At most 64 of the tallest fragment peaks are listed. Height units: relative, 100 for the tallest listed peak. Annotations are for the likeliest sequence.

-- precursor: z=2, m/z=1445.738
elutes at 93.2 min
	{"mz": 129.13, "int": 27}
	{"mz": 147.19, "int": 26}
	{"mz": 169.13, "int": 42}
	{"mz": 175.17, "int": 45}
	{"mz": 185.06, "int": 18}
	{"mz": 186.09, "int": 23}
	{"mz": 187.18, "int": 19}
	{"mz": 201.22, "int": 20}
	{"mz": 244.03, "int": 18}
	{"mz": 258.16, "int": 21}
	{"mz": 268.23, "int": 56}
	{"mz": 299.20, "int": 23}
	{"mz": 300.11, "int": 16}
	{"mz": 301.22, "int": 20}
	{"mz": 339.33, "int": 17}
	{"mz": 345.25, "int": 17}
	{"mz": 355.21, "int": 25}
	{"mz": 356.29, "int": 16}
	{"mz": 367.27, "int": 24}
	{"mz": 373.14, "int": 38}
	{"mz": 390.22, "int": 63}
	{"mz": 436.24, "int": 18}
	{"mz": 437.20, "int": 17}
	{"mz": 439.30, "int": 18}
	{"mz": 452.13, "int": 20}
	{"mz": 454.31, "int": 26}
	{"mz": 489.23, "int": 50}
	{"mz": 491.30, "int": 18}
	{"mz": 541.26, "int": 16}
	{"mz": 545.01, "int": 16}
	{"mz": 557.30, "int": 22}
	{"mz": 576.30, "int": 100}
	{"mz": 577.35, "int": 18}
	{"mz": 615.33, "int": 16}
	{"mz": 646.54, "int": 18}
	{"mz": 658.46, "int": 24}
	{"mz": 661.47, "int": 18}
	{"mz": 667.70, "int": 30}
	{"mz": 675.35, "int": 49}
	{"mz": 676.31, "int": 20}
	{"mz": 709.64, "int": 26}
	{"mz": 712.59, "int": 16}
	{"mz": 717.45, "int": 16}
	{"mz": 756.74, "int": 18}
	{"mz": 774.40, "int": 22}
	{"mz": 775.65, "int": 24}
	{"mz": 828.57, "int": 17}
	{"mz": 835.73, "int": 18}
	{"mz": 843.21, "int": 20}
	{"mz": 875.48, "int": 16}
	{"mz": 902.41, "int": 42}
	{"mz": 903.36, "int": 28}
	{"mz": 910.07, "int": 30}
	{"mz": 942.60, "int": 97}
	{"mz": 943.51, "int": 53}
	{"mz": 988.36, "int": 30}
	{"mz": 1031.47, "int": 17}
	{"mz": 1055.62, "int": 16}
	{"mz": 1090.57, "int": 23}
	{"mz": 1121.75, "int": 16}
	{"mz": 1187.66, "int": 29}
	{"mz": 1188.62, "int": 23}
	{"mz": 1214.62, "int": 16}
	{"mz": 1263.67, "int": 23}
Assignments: 147.19 y1 +K; 390.22 y3 +NE; 489.23 y4 +V; 576.30 y5 +S; 675.35 y6 +V; 774.40 y7 +V; 942.60 y9 +PA; 1055.62 y10 +L; 201.22 b2 +VT; 557.30 b5 +AER; 902.41 b8 +ETD; 1031.47 b9 +E; 1187.66 b11 +GV; 129.13 y1-H2O; 258.16 y2-H2O; 373.14 y3-NH3 or a4; 577.35 y5 iso1; 676.31 y6 iso1; 903.36 b8 iso1; 943.51 y9 iso1; 1188.62 b11 iso1
Potential peptides:
* VTAERETDEGVFTLEASLPAVVSVNEK (confident)
Mods: none; Calculated monoisotopic mass: 2889.4607 Da; Intensity explained: 45%; Cleavages seen: 13 of 26; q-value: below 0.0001; Source protein: Electron transfer flavoprotein subunit beta (etfB, I7G6A9); Taxon: Mycolicibacterium smegmatis

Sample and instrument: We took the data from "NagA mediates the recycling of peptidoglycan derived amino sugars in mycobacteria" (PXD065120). Origin (species): Mycolicibacterium smegmatis. The sample: material: whole cells; medium: Middlebrook 7H9; time: mid-exponential phase (OD600 0.8); genotype: wild type. Cleaved with trypsin. Source instrument: Orbitrap Fusion. Fragments were measured at unit resolution, so match them within 0.5 m/z.